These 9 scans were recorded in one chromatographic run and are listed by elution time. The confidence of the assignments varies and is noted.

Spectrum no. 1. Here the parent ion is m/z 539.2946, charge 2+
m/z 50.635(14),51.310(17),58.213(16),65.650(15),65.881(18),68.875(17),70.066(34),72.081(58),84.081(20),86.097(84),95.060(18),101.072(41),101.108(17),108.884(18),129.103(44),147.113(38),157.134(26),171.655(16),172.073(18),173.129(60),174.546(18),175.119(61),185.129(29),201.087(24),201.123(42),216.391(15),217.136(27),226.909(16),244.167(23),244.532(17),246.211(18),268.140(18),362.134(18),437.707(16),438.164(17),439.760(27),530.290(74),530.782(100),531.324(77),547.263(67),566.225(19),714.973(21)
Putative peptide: unassigned

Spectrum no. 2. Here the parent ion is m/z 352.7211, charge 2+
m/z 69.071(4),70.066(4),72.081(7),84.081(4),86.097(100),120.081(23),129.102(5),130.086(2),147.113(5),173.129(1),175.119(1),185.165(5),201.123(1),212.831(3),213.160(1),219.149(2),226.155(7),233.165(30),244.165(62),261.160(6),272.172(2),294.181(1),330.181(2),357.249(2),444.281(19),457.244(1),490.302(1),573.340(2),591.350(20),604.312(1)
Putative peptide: none found

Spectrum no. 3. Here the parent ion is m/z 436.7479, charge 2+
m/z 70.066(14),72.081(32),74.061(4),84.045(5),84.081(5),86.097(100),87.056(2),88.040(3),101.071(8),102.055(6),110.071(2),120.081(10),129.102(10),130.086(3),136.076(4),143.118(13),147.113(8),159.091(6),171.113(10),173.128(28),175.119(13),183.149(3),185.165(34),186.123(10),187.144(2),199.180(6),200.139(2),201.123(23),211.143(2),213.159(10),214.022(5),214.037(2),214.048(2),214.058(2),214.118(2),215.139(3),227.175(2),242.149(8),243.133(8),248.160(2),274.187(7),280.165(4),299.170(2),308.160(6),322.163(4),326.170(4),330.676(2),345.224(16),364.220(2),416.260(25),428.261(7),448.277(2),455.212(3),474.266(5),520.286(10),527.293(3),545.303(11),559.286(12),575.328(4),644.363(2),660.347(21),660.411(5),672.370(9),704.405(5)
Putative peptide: no peptide assigned

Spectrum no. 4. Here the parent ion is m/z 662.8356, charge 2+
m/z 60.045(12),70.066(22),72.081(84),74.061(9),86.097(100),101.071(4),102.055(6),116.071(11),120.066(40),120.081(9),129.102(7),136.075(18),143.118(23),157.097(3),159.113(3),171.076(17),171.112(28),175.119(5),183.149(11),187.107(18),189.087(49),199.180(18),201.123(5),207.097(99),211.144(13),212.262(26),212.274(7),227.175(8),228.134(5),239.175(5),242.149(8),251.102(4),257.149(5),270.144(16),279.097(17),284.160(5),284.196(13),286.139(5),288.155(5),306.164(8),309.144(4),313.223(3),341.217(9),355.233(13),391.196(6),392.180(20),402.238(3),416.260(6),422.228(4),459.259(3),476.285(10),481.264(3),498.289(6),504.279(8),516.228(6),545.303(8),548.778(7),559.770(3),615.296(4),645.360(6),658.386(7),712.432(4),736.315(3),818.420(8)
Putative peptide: unassigned

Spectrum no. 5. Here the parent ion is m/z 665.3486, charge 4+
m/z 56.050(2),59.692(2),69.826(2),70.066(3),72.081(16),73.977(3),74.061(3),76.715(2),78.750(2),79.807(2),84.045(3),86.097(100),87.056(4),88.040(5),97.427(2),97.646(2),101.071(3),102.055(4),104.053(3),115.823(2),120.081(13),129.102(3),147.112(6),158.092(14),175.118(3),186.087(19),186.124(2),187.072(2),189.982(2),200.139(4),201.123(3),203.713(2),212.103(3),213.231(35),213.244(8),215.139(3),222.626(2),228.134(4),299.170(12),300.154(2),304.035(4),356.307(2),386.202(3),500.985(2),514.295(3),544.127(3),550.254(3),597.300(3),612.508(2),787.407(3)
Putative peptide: none found

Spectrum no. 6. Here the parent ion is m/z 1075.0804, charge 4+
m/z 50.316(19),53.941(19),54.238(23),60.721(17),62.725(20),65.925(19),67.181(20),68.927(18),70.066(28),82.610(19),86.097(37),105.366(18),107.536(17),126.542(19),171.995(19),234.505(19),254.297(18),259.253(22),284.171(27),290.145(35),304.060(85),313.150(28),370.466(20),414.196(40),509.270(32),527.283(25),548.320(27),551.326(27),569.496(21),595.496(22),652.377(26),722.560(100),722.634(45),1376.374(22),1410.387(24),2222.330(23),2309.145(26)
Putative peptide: no reliable match

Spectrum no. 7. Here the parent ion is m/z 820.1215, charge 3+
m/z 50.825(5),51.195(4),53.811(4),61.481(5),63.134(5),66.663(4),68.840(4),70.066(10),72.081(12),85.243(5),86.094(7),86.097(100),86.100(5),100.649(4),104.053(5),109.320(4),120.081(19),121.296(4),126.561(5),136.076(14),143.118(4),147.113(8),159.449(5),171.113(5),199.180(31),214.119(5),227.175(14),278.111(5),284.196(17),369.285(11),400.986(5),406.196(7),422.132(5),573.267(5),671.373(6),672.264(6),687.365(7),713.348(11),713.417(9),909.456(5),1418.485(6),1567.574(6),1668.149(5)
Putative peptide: LIGIEYLIPEDAFIALPADEKK [low]
Annotation:
mz,ion
147.113,y1
687.365,y6
227.175,b2
284.196,b3
671.373,b6-H2O
199.180,a2
143.118,IG-CO internal
171.113,IG internal
406.196,IEY internal
70.066,Imm-P
86.097,Imm-L/I
120.081,Imm-F
136.076,Imm-Y

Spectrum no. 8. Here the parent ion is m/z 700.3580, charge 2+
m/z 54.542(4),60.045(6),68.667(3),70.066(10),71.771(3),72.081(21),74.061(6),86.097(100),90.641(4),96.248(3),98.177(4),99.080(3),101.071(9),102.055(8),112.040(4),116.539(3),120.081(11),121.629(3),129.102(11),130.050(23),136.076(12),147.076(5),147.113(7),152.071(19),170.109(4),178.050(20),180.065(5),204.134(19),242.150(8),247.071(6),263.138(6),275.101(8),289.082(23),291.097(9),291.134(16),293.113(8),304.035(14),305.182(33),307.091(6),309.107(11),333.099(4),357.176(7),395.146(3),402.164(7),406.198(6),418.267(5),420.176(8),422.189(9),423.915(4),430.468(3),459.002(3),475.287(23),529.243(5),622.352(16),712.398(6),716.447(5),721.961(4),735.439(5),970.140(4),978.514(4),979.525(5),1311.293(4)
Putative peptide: unknown

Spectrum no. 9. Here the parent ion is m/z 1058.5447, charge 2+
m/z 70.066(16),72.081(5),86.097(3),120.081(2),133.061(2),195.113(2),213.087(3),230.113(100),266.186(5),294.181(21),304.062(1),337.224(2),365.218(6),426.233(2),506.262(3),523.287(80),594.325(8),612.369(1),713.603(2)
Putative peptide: unidentified

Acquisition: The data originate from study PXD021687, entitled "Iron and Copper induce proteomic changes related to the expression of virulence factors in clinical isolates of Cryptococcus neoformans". The biological material was derived from Cryptococcus neoformans VNI. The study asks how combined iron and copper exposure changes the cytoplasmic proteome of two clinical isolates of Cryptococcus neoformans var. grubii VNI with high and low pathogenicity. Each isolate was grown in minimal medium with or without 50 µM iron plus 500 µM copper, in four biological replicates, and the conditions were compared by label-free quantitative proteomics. The sample: strain: clinical isolate 2807 (VNI); material: cytoplasmic protein extract of yeast cells; medium: minimal medium. The peptides result from digestion with trypsin. Measured on Q Exactive HF.